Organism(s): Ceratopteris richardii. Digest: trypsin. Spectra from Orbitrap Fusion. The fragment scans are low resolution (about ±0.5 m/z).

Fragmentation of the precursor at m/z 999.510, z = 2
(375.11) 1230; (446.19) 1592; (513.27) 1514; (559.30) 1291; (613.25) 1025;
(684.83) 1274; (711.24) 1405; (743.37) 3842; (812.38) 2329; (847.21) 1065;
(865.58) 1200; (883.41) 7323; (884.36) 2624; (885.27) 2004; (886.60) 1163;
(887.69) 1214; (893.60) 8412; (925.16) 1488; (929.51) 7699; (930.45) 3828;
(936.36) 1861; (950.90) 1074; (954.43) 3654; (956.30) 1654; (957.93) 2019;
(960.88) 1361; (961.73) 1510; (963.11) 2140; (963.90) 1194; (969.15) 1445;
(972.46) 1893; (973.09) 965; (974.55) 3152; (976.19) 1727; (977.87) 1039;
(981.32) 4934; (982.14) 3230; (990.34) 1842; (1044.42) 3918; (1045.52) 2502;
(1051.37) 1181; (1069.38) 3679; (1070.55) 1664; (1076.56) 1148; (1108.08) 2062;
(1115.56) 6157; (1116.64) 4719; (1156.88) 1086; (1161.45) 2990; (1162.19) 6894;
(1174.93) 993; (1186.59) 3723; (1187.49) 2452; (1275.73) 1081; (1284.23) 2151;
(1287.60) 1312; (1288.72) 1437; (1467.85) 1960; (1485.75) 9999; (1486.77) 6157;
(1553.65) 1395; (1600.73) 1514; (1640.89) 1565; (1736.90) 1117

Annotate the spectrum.
375.11 [y(3)]; 446.19 [y(4)]; 513.27 [b(5)]; 559.30 [y(5)]; 613.25 [y(6)-17]; 711.24 [b(7)]; 743.37 [y(15)^2]; 812.38 [b(8)]; 883.41 [b(9)]; 884.36 [b(9) M+1]; 893.60 [y(18)^2]; 929.51 [y(9)]; 930.45 [y(9) M+1]; 936.36 [b(10)-18]; 954.43 [b(10)]; 990.34 [parent-18^2]; 1044.42 [y(10)]; 1045.52 [y(10) M+1]; 1069.38 [b(11)]; 1070.55 [b(11) M+1]; 1115.56 [y(11)]; 1116.64 [y(11) M+1]; 1186.59 [y(12)]; 1187.49 [y(12) M+1]; 1287.60 [y(13)]; 1485.75 [y(15)]; 1486.77 [y(15) M+1]; 1600.73 [y(16)]; 1736.90 [b(18)]

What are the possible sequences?
LVQGDPTTAADPSDALAISR [confident]

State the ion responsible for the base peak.
Assignment for m/z 1485.75: y(15), i.e. the last 15 residues (PTTAADPSDALAISR), charge 1+.

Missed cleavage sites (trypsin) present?
The peptide contains none.

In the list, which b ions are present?
b5, b7, b8, b9, b10, b11 and b18.